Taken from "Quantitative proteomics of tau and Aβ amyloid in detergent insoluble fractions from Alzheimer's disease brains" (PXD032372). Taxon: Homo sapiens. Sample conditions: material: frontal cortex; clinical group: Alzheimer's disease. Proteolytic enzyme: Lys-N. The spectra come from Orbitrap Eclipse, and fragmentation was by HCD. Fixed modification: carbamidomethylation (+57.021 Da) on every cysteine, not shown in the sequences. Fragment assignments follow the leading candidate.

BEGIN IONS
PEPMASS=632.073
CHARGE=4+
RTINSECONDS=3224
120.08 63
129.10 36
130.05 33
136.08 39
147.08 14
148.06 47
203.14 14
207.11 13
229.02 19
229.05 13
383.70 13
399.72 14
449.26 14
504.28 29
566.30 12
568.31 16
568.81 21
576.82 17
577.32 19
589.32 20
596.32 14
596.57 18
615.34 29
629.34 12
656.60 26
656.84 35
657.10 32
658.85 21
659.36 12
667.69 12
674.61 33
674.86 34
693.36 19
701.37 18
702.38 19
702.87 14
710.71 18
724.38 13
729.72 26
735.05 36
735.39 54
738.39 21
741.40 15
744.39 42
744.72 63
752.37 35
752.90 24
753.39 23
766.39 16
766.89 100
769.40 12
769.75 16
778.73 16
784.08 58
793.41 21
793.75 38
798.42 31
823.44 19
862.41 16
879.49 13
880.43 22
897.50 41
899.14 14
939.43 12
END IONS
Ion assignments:
| m/z | ion |
|---|---|
| 148.06 | y1 +E |
| 752.37 | y6 |
| 880.43 | y7 +Q |
| 577.32 | b10^2 |
| 658.85 | b11^2 +Y |
| 702.38 | b12^2 +S |
| 766.89 | b13^2 +E |
| 823.44 | b14^2 +L |
| 667.69 | b17^3 +QAR |
| 710.71 | b18^3 +E |
| 744.39 | b19^3 +T |
| 793.41 | b20^3 +F |
| 130.05 | y1-18 |
| 862.41 | y7-18 |
| 568.81 | b10-17^2 |
| 693.36 | b12-18^2 |
| 120.08 | imm(F) |
| 136.08 | imm(Y) |
| 744.72 | b19^3 M+1 |
| 793.75 | b20^3 M+1 |
Ranking:
1. KAARARQEELYSELQARETFE 99%
Theoretical neutral mass: 2524.2670 Da
Explained intensity: 41%
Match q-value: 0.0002
Protein: Plectin (PLEC, Q15149)
Location: 3352-3372
Organism: Homo sapiens
Observed mass: 2524.263 Da
Stretches of unproven order: K1-L10, A16-R17